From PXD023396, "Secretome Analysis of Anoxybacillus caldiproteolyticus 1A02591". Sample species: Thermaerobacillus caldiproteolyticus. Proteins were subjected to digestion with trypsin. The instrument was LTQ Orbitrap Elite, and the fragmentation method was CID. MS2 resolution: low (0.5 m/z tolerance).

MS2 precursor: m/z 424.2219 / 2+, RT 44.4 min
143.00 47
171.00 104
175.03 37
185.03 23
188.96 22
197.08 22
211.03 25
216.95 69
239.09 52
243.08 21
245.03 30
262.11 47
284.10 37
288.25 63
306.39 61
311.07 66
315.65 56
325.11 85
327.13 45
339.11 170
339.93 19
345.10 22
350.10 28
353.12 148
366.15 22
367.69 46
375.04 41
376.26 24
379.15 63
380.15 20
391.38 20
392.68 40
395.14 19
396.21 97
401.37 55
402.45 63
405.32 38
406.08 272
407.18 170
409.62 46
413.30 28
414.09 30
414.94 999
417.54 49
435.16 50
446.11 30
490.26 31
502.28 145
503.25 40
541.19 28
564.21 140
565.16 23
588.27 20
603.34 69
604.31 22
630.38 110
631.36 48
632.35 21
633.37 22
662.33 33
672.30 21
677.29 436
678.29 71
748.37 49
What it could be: {"VALEEMR": 0.99}
Calculated mass: 846.4269 Da
Source protein: Putative acetyltransferase (HNR31_001058, A0A7V9Z5E4)
Location: 97-103
Taxon: Thermaerobacillus caldiproteolyticus
Annotated peaks: y1 +R 175.03, y3 +EM 435.16, y4 +E 564.21, y5 +L 677.29, y5(2+) 339.11, y6 +A 748.37, b2 +VA 171.00, b3 +L 284.10, b4 +E 413.30, b4-H2O 395.14, b4-NH3 396.21, a2 143.00, parent-H2O(2+) 414.94, y4 iso1 565.16, y5 iso1 678.29